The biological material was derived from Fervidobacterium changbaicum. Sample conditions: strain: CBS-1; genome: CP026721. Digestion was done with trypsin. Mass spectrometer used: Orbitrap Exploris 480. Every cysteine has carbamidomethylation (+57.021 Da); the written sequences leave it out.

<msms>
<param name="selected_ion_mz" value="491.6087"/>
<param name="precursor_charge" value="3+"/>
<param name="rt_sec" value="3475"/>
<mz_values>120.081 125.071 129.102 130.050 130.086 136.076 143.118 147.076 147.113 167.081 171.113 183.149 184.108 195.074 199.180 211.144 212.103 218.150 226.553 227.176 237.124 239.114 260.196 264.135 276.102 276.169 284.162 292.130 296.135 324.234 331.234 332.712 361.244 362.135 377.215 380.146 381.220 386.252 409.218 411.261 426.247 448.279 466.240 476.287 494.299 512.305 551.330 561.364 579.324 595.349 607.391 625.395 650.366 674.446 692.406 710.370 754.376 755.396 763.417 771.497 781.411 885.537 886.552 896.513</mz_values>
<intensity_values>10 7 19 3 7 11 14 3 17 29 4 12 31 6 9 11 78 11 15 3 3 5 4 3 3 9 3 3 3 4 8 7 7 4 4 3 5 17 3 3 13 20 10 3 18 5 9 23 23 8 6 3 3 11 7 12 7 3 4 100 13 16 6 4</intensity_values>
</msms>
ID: GITHGLIADTYLAK
ID confidence: near certain
Mods: none
Elemental formula: C67H109N17O20
Theoretical neutral mass: 1471.8035 Da
Matched intensity: 28%
Bond coverage: 11 of 13
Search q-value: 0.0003
Protein: Glycosyltransferase family 2 protein (CBS1_06790, A0ABX5QT46)
Protein positions: 506-519
Species: Fervidobacterium changbaicum
Stretches of unproven order: G1-I2, T3-H4
Identified fragments: y1 147.113; y2 218.150; y3 331.234; y4 494.299; y5 595.349; y6 710.370; y7 781.411; b2 171.113; b4 409.218; b5 466.240; b6 579.324; b7 692.406; y1-H2O 129.102; y1-NH3 130.086; y4-H2O 476.287; a2 143.118; a6 551.330; int. THG 296.135; int. DTY-H2O 362.135; int. DTY 380.146; imm. Y 136.076